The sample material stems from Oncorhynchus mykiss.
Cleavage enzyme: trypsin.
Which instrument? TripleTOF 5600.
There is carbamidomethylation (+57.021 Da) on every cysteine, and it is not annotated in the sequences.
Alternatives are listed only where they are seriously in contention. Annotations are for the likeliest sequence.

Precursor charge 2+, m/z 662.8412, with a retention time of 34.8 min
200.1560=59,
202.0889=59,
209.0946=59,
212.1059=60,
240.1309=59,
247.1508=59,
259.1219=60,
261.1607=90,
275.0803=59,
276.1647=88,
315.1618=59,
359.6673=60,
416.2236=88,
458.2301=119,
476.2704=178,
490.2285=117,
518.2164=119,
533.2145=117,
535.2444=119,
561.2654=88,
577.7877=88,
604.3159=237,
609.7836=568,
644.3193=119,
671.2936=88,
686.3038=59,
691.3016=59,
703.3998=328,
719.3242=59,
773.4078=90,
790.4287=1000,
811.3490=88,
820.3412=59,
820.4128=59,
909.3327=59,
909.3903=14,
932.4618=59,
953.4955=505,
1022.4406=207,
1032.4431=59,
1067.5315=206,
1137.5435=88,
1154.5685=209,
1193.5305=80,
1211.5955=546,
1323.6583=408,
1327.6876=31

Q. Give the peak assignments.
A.
m/z 240.1309: b3-H2O
m/z 476.2704: y4
m/z 518.2164: b5-NH3
m/z 535.2444: b5
m/z 577.7877: y10^2+
m/z 703.3998: y6
m/z 773.4078: y7-NH3
m/z 790.4287: y7
m/z 953.4955: y8
m/z 1067.5315: y9
m/z 1137.5435: y10-NH3
m/z 1154.5685: y10
m/z 1211.5955: y11

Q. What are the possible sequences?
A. IGSNYSVQTVEK - secure, 99%

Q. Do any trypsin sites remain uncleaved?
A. Count: 0.

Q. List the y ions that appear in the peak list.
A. y4, y6, y7, y8, y9, y10 and y11.

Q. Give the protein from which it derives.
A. Sulfide:quinone oxidoreductase, mitochondrial (A0A8C7S153), residues 170 to 181; number of other genes with the same peptide: 1.